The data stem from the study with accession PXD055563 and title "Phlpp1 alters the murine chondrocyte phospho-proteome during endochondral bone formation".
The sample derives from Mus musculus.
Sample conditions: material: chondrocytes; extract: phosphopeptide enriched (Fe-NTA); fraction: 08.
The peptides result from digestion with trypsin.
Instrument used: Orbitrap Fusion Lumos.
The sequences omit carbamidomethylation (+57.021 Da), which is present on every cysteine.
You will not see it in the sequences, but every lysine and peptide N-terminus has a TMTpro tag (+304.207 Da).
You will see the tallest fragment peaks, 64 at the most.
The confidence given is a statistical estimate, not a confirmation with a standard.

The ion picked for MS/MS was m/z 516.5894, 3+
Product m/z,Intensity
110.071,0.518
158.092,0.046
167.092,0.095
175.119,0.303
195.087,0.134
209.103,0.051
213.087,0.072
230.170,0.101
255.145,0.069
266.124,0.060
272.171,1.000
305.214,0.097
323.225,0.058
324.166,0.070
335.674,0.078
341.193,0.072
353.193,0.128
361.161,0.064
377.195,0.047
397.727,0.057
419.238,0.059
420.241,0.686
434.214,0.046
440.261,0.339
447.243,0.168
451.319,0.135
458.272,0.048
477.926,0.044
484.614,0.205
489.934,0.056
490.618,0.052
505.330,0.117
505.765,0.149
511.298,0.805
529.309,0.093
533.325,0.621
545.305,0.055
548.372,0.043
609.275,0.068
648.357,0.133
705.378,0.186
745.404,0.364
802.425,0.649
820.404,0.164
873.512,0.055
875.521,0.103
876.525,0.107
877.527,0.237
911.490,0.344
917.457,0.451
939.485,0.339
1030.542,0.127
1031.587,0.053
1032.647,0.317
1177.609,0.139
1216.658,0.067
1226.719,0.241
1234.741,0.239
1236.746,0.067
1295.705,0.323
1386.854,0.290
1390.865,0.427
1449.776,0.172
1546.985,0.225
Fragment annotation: 175.119 (y1 +R); 272.171 (y2 +P); 609.275 (y5 +AVS[Phospho]); 420.241 (b1 +D); 533.325 (b2 +L); 745.404 (b4 +PD); 802.425 (b5 +G); 939.485 (b6 +H); 505.765 (b7²⁺ +A); 158.092 (y1-NH3); 255.145 (y2-NH3); 341.193 (y3-H3PO4); 440.261 (y4-H3PO4); 511.298 (y5-H3PO4); 648.357 (y6-H3PO4); 705.378 (y7-H3PO4); 353.193 (y7-H3PO4²⁺); 820.404 (y8-H3PO4); 917.457 (y9-H3PO4); 1030.542 (y10-H3PO4); 505.330 (a2); 911.490 (a6); 167.092 (internal-GH-CO); 195.087 (internal-GH); 209.103 (internal-HA); 213.087 (internal-PD); 266.124 (internal-GHA); 110.071 (H immonium); 305.214 (cleaved tag)
What it could be:
1) DLPDGHAVS[Phospho]PR (99%)
Theoretical neutral mass: 1546.7466 Da | Precursor mass error: -0.1 ppm | Species: Mus musculus | Order taken from the database: P3-D4, V8-S9